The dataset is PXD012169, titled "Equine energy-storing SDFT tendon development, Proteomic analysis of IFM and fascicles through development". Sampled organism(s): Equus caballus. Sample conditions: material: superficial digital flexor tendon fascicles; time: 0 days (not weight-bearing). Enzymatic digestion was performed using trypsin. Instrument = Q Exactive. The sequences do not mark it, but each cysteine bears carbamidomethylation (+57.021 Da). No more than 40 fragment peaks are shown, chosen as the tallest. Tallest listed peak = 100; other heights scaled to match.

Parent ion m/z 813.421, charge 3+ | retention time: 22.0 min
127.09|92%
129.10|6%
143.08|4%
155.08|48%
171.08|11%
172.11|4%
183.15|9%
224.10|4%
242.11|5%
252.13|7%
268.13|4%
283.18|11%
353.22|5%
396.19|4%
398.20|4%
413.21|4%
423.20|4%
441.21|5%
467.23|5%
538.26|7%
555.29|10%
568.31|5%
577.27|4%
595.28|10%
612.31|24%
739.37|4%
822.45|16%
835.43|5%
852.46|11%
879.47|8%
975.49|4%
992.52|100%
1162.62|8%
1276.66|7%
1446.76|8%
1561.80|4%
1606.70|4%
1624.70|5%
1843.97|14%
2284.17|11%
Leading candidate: GPPGSAGAPGKDGLNGLP[Oxidation]GPIGPP[Oxidation]GP[Oxidation]R [60%] or GPPGSAGAPGKDGLNGLP[Oxidation]GPIGP[Oxidation]P[Oxidation]GPR [15%]
Positional isomers that this scan does not fully resolve.
Identified fragments for the first candidate:
  992.52 y10+
  127.09 a2+
  155.08 b2+
  612.31 y6+
  822.45 y8+
  1843.97 y19+
  171.08 int(P[Oxidation]G)
  283.18 int(PGK)
  2284.17 y25+
  555.29 y5+
  595.28 b8+
  1162.62 y12+
  1446.76 y15+
  879.47 y9+
  252.13 b3+
  538.26 y5-NH3+
  1276.66 y13+
  568.31 int(PGKDGL)
  441.21 y4-NH3+
  467.23 b6+
  242.11 int(PGS)
  268.13 int(P[Oxidation]GP)
  577.27 b8-H2O+
  975.49 y10-NH3+
  143.08 int(P[Oxidation]G-CO)
  224.10 int(PGS-H2O)
  396.19 b5+
  398.20 int(PGKD)
  1561.80 y16+